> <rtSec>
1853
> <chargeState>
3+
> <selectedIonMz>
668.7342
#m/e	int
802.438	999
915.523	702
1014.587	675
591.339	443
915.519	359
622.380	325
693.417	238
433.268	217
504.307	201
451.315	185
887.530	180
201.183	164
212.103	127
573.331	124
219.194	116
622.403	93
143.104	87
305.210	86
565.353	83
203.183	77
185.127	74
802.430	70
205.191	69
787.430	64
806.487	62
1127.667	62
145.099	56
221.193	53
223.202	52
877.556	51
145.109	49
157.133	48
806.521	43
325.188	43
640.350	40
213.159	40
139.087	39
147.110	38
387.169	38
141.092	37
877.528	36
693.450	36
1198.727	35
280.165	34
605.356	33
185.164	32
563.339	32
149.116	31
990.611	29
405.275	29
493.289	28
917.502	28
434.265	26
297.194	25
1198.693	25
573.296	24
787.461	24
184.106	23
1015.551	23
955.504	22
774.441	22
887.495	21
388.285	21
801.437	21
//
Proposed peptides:
* [iTRAQ8plex]-QASPNIVIALAGNK[iTRAQ8plex] (prob. 99%)
PTMs: an iTRAQ 8-plex tag on the N-terminus and an iTRAQ 8-plex tag on K14
Error: -9.0 ppm
Explained intensity: 64%
Bonds covered: 12 of 13
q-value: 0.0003
From protein: RAB5C, member RAS oncogene family (A0ABI7YHM0)
Residues: 122-135
Species: Felis catus
Annotation: 157.133 is internal IA-CO; 184.106 is internal PN-CO; 185.127 is internal IA; 185.164 is internal IV-CO; 212.103 is internal PN; 213.159 is internal IV; 305.210 is cleaved tag; 325.188 is internal PNI; 405.275 is a1+; 433.268 is b1+; 451.315 is y1+; 504.307 is b2+; 563.339 is a3+; 565.353 is y2+; 573.331 is b3-H2O+; 591.339 is b3+; 605.356 is y3-NH3+; 622.380 is y3+; 693.417 is y4+; 774.441 is a5+; 802.438 is b5+; 877.528 is y6+; 915.519 is b6+; 990.611 is y7+; 1014.587 is b7+; 1127.667 is b8+; 1198.727 is b9+

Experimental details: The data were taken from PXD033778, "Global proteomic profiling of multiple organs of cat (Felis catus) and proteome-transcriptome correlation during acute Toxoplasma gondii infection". Species sampled: Felis catus. Recorded for this sample: time: 7 days post-infection. Proteins were digested with trypsin. The peptides were measured on TripleTOF 5600.